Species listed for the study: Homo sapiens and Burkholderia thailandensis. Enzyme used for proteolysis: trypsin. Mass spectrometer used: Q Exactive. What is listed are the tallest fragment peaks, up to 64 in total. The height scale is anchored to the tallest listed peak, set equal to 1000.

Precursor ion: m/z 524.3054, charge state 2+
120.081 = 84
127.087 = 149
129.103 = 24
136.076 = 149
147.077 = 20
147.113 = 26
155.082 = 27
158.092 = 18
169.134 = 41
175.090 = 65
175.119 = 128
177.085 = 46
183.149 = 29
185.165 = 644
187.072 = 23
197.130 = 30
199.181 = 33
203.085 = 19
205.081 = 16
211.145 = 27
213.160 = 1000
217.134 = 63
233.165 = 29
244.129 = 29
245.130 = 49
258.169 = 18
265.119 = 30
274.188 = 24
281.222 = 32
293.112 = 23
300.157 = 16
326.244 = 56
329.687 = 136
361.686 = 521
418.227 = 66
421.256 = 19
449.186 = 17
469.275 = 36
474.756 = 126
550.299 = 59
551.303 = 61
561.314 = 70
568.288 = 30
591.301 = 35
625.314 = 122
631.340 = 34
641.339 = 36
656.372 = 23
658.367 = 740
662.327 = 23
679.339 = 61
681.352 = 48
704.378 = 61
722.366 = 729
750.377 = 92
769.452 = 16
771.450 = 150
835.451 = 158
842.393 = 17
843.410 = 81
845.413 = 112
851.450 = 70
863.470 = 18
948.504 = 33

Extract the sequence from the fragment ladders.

The precursor at m/z 524.3054 with charge 2+ has a neutral mass of 1046.596 Da.

y series | from C-terminus | start H2O + H+ (19.018):
y1 175.119: +156.101 = R
y2 274.188: +99.069 = V
y3 421.256: +147.068 = F
y4 568.288: +147.032 = M(+15.99)
y5 625.314: +57.026 = G
y6 722.366: +97.052 = P
y7 835.451: +113.085 = L/I
Subtracting the last y ion from MH+: 212.15 = a gap consistent with L/I + V

The b series is read from the N-terminus and starts from a proton (1.007):
b2 213.160: +212.153 = a gap consistent with L/I + V
b3 326.244: +113.084 = L/I

Result: <gap 212.153>LPGM(ox)FVR, incomplete where a mass is shown. L stands for leucine or isoleucine, which have the same mass.

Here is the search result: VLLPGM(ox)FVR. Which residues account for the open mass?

The gap of 212.153 is VL, calculated 212.152.
Its calculated mass is 1046.595 Da, and the precursor gives 1046.596.

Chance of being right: 0.99
Peak identities:
b2	213.16
y6-CH4SO	658.37
y6	722.37
a2	185.17
y6++	361.69
y7	835.45
y7-CH4SO	771.45
int PG-CO	127.09
y6-CH4SO++	329.69
y1	175.12
y5	625.31
imm. F	120.08
y5-CH4SO	561.31
y7++	418.23
b3	326.24
y4	568.29
int LP-CO	183.15
int LP	211.15
int PG	155.08
y2	274.19
y3	421.26
y1-NH3	158.09
int PGM(ox)F	449.19